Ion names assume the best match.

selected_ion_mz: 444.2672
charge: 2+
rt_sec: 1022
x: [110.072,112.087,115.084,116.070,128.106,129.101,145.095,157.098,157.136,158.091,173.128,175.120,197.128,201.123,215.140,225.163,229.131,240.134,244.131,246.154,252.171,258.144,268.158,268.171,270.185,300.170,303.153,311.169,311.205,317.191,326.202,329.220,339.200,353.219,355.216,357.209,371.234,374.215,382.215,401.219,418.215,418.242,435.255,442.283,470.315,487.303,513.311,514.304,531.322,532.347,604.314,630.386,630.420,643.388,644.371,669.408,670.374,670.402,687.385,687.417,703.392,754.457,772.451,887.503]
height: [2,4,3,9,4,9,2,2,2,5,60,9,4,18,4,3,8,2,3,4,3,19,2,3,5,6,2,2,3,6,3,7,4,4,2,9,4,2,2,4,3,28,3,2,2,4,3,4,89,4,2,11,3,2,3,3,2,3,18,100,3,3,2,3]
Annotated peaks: {"175.12": "y1 +R", "246.15": "y2 +A", "317.19": "y3 +A", "418.24": "y4 +T", "531.32": "y5 +L", "630.39": "y6 +V", "687.42": "y7 +G", "201.12": "b2 +SL", "258.14": "b3 +G", "357.21": "b4 +V", "158.09": "y1-NH3", "229.13": "y2-NH3", "300.17": "y3-NH3", "401.22": "y4-NH3", "513.31": "y5-H2O", "514.30": "y5-NH3", "669.41": "y7-H2O", "670.40": "y7-NH3", "240.13": "b3-H2O", "339.20": "b4-H2O", "173.13": "a2", "329.22": "a4", "435.26": "parent-H2O^2", "129.10": "int(GV-CO)", "157.10": "int(GV)", "197.13": "int(LT-H2O)", "215.14": "int(LT)", "244.13": "int(TAA)", "270.19": "int(LGV)", "371.23": "int(GVLT)", "112.09": "imm R-NH3"}
Rank 1: SLGVLTAAR, 99%
Modified residues: none; Formula: C38H70N12O12; Matched intensity: 80%; Backbone bonds with an ion: 7 of 8; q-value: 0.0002; Observed mass: 886.520 Da; Order not fixed by the main ion series: S1-L2

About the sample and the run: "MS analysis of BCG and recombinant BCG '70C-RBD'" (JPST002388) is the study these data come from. Conditions of this sample: organism: Mycobacterium bovis BCG; medium: Sauton medium; extract: SDS-PAGE gel band, in-gel trypsin digest. The digesting enzyme was trypsin. Which instrument? TripleTOF 5600.